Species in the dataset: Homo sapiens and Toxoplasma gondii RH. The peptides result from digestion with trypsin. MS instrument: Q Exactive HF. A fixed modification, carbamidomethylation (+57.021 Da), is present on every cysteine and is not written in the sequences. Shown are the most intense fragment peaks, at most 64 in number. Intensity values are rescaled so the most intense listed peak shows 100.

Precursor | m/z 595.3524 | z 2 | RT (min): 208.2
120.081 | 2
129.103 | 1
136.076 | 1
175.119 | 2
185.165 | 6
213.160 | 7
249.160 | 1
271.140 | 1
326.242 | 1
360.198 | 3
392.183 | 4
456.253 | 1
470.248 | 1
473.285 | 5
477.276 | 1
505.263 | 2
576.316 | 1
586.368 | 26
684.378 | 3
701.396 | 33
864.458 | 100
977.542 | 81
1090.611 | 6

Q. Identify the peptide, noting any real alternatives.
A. VLIYDLLANR - 99%

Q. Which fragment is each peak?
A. {"y1": 175.119, "y3": 360.198, "y4": 473.285, "y5": 586.368, "y6": 701.396, "y7": 864.458, "y8": 977.542, "b2": 213.160, "b3": 326.242, "y4-NH3": 456.253, "a2": 185.165, "internal IYD": 392.183, "internal LIYD": 505.263, "immonium Y": 136.076}

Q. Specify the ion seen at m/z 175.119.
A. At m/z 175.119: y1, corresponding to the last residue (R), charge 1+.

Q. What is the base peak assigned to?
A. The peak at m/z 864.458 is y7: the last 7 residues (YDLLANR), charge 1+.

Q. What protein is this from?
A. diacylglycerol kinase (ATP) (TGRH88_070430, A0A7J6K1F2, Toxoplasma gondii), residues 246 to 255.

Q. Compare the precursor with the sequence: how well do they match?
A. +3.0 ppm, based on a calculated m/z of 595.3506.